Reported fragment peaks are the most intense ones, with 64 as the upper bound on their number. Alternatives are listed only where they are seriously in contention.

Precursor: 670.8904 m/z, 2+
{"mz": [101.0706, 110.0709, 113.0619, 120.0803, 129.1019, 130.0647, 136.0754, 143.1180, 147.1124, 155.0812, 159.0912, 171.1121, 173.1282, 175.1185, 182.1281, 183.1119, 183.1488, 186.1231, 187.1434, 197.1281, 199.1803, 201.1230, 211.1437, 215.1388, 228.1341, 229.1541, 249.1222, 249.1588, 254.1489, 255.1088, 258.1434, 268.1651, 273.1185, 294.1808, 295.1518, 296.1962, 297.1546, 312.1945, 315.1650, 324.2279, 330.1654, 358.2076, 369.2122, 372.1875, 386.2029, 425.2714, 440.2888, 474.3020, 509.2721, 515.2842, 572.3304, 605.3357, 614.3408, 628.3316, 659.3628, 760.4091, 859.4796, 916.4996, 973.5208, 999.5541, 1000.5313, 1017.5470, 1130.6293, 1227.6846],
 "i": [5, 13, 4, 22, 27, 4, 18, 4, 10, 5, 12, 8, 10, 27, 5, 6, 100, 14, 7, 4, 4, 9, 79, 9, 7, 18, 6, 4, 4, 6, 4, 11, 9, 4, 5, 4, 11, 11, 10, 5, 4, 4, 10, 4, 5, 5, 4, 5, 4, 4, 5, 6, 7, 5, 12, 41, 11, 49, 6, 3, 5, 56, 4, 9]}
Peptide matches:
* LPITGVTSFLHR | secure, 99%
Formula: C62H101N17O16
Theoretical neutral mass: 1339.7612 Da
Precursor mass error: +3.7 ppm
Explained intensity: 59%
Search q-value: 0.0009
Ions assigned:
mz,ion
110.0709,Imm-H
120.0803,Imm-F
173.1282,internal VT-CO
175.1185,y1
183.1119,internal VT-H2O
183.1488,a2
187.1434,internal IT-CO
197.1281,internal IT-H2O
201.1230,internal VT
211.1437,b2
215.1388,internal IT
258.1434,internal TGV
295.1518,y2-NH3
324.2279,b3
369.2122,internal PITG
425.2714,b4
509.2721,y9++
572.3304,y4
605.3357,y11-H2O++
614.3408,y11++
659.3628,y5
760.4091,y6
859.4796,y7
1017.5470,y9
1130.6293,y10
1227.6846,y11

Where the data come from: The protease used was trypsin. Spectra from LTQ Orbitrap Velos, fragmentation method HCD.